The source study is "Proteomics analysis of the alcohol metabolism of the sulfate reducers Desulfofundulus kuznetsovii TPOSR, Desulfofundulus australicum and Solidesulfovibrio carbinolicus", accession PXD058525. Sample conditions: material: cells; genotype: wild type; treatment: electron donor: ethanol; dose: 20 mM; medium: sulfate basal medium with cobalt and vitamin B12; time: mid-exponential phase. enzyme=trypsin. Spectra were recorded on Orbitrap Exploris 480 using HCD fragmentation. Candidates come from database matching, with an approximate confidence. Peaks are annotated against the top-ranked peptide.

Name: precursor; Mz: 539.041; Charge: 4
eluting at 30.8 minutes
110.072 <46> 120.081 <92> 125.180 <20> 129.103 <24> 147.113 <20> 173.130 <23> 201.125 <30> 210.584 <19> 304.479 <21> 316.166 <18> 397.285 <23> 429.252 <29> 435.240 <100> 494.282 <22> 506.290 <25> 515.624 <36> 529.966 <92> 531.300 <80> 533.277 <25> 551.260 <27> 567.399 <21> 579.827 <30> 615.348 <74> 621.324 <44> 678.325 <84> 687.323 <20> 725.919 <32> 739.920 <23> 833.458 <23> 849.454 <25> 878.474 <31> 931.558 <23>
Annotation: 435.240 is y3 +PYR, 678.325 is y6 +GAD, 531.300 is b9++, 579.827 is b10++ +P, 615.348 is b11++ +A, 316.166 is int PAF, 429.252 is int FLPA, 110.072 is H immonium, 120.081 is F immonium
Ranked matches:
1. VINIHHSFLPAFVGADPYR	high, 90%
Modified residues: none | Chemical formula: C102H149N27O25 | Matched intensity: 46% | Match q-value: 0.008 | Protein: Formyltetrahydrofolate deformylase (purU, A0A4P6HQM3) | Measured neutral mass: 2152.135 Da